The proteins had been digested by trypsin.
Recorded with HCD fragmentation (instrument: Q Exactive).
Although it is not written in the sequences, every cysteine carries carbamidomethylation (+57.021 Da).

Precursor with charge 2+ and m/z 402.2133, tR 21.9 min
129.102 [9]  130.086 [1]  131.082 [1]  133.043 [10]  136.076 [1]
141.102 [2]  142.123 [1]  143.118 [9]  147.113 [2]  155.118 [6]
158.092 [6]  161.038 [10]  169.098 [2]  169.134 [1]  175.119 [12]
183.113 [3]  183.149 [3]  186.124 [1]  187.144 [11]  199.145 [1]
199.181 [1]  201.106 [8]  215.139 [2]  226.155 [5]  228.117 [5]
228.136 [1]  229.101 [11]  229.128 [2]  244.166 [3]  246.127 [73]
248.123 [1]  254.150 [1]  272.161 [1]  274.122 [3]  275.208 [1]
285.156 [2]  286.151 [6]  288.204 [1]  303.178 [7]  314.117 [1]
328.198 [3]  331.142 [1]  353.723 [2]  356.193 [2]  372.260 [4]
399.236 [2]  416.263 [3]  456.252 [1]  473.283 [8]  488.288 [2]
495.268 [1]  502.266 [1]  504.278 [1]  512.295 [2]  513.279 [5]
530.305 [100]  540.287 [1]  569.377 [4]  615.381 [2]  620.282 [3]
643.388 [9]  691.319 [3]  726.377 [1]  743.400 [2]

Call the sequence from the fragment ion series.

For the precursor at m/z 402.2133 in charge state 2+, the neutral mass is 802.412 Da.

The y ions, taken from the C-terminus, build up from water plus a proton (19.018):
y1 175.119: +156.101 = R
y? 303.178: +128.059 = possibly Q, or A + G
y? 416.263: +113.085 = L/I
y? 473.283: +57.020 = G
y? 530.305: +57.022 = G
y? 643.388: +113.083 = L/I
Subtracting the last y ion from MH+: 160.03 = C(+57.02)

b series, reading in from the N-terminus, initial value a proton (1.007):
b2 274.122: +273.115 = possibly C(+57.02) + L/I, or S + W
b3 331.142: +57.020 = G

Result: CLGGL[128.059 Da]R, incomplete where a mass is shown. Each L may be isoleucine.

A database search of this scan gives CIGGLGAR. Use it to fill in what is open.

Gap 128.059 -> GA (128.059)
The whole peptide comes to 802.412 Da, against 802.412 measured.

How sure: 0.99
Marked peaks: 175.119 is y1; 303.178 is y3; 416.263 is y4; 473.283 is y5; 530.305 is y6; 643.388 is y7; 274.122 is b2; 331.142 is b3; 158.092 is y1-NH3; 229.128 is y2-NH3; 286.151 is y3-NH3; 399.236 is y4-NH3; 456.252 is y5-NH3; 513.279 is y6-NH3; 133.043 is a1; 246.127 is a2; 228.136 is IGG internal; 285.156 is GGLG internal